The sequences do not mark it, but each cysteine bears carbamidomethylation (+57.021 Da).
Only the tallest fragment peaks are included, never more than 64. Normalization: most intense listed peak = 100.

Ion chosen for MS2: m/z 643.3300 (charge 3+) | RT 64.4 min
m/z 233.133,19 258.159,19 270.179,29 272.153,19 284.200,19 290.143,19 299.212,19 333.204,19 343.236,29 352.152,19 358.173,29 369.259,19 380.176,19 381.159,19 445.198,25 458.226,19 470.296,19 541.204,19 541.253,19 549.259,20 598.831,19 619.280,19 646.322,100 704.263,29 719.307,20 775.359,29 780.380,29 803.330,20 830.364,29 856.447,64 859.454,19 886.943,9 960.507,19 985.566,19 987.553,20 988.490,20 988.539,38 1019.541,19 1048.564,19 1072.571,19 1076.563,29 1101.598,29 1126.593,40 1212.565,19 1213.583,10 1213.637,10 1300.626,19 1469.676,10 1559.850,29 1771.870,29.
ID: GVLVCVSHGYPLPTDWK (prob. 0.99)
Chemical formula: C89H134N22O24S; Observed mass: 1926.968 Da
What each peak is: b3 (270.179), y4 (549.259), y5 (646.322), y13^2 (780.380), y7 (856.447), y10 (1213.583), y11 (1300.626), y15 (1771.870)

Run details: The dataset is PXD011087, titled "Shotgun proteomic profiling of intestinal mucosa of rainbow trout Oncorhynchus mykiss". Organism(s): Oncorhynchus mykiss. Experimental condition: material: posterior intestinal mucosa; treatment: mock exposure (sterile tryptic soya broth); time: 3 days post exposure; extract: FASP tryptic digest. The enzyme used for digestion was trypsin. Instrument: TripleTOF 5600.